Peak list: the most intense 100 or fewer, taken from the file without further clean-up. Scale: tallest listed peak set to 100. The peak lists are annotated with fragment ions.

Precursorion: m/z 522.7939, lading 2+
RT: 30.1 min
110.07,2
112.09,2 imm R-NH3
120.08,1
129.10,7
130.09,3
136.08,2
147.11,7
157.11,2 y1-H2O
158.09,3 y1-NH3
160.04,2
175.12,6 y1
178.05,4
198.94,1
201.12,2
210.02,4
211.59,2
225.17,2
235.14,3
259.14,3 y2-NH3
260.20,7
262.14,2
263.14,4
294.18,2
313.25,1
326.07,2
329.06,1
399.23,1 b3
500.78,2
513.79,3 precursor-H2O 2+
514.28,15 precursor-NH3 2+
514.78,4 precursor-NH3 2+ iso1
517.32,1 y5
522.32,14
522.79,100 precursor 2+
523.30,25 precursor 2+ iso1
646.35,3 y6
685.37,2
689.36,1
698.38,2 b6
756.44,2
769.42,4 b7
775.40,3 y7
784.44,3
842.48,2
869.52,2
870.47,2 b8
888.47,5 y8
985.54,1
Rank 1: RLEELGATR
Confidence: confident, 99%
Observed mass: 1043.573 Da

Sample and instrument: Digestion enzyme: trypsin. Spectra were acquired by HCD fragmentation; the instrument was Q Exactive.